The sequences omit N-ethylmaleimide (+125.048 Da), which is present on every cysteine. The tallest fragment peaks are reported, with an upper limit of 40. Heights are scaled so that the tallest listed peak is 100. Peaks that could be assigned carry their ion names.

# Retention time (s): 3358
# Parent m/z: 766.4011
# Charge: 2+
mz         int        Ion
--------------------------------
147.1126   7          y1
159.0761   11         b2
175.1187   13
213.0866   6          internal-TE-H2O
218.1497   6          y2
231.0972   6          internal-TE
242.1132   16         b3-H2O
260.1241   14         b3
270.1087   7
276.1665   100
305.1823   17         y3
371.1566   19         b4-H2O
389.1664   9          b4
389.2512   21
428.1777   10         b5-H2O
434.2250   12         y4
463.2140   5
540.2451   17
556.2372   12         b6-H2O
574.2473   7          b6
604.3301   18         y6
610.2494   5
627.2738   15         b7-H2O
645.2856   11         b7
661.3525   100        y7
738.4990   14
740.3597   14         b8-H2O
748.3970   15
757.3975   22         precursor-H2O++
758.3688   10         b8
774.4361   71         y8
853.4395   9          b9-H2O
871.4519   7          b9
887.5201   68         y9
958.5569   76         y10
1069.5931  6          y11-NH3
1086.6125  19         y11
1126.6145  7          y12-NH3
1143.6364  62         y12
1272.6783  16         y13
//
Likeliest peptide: TGTEGQALIGGLESAK
Posterior probability: 99%
Chemical formula: C64H110N18O25; Precursor error: -0.9 ppm; Cleavages seen: 13 of 15; Observed mass: 1530.788 Da

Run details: Organisms in this study: Yarrowia lipolytica and Rhodotorula toruloides. Experimental condition: strain: IFO0880; material: cells; method: label-free data-dependent acquisition, Orbitrap Fusion Lumos. The digesting enzyme was trypsin. The technique used to fragment the peptides was HCD.